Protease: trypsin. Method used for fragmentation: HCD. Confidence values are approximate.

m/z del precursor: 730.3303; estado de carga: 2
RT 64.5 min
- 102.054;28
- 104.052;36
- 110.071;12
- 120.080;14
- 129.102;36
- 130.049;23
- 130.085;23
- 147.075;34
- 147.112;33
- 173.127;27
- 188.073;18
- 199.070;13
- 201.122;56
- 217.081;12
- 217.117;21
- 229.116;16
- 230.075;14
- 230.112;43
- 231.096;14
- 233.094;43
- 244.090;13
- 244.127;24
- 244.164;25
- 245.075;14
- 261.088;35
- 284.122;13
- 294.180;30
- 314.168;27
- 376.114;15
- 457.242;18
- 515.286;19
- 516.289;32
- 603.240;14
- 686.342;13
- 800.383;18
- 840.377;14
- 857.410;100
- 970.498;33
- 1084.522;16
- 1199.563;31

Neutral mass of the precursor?
1458.646 Da, i.e. (m/z − 1.00728) × 2.

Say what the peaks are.
147.112 -> y1 +K | 294.180 -> y2 +F | 457.242 -> y3 +Y | 686.342 -> y5 +TQ | 800.383 -> y6 +N | 857.410 -> y7 +G | 970.498 -> y8 +L | 1084.522 -> y9 +N | 1199.563 -> y10 +N(+0.98) | 261.088 -> b2 +ME | 376.114 -> b3 +N(+0.98) | 603.240 -> b5 +NL | 129.102 -> y1-H2O | 130.085 -> y1-NH3 | 840.377 -> y7-NH3 | 233.094 -> a2 | 217.081 -> int EN(+0.98)-CO | 230.075 -> int N(+0.98)N | 230.112 -> int TQ | 245.075 -> int EN(+0.98) | 102.054 -> imm. E | 104.052 -> imm. M | 120.080 -> imm. F

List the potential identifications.
* MEN(+0.98)NLGNTQYFK	confident, 99%

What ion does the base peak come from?
The ion at m/z 857.410 is y7, corresponding to the last 7 residues (GNTQYFK), charge 1+.

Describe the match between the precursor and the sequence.
m/z calculated: 730.3297. Resulting error: +0.8 ppm.

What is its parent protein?
UPF0297 protein GXM18_20580 (GXM18_20580, A0ABX6JEF4), residues 1 to 12.